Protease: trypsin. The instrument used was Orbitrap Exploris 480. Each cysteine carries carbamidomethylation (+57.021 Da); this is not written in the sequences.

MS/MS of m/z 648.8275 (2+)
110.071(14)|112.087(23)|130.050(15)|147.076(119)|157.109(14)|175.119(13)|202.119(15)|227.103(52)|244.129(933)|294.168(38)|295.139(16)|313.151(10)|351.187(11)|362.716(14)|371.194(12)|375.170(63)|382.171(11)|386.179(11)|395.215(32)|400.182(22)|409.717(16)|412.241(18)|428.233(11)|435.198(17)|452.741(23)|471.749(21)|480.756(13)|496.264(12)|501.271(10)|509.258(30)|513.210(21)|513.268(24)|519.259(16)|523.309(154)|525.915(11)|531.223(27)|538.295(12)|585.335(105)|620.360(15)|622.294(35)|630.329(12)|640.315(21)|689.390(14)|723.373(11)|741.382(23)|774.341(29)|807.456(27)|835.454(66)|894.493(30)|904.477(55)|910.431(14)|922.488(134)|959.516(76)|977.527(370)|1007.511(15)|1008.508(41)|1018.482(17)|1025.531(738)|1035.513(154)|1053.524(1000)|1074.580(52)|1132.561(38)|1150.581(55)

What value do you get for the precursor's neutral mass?
The value is 1295.640 Da, the product of (m/z − 1.00728) and 2.

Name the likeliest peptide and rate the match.
1. RHTKPSQSMPQ (prob. 99%)

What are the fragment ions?
mz,ion
147.076,y1
244.129,y2
375.170,y3
774.341,y7
294.168,b2
395.215,b3
523.309,b4
620.360,b5
835.454,b7
922.488,b8
1053.524,b9
1150.581,b10
130.050,y1-17
227.103,y2-17
689.390,b6-18
409.717,b7-17^2+
904.477,b8-18
452.741,b8-18^2+
1035.513,b9-18
1132.561,b10-18
807.456,a7
894.493,a8
1025.531,a9
640.315,parent-17^2+
295.139,internal PSQ-18
313.151,internal PSQ
400.182,internal PSQS
531.223,internal PSQSM
110.071,Imm-H
112.087,Imm-R-17

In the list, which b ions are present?
b2, b3, b4, b5, b7, b8, b9 and b10.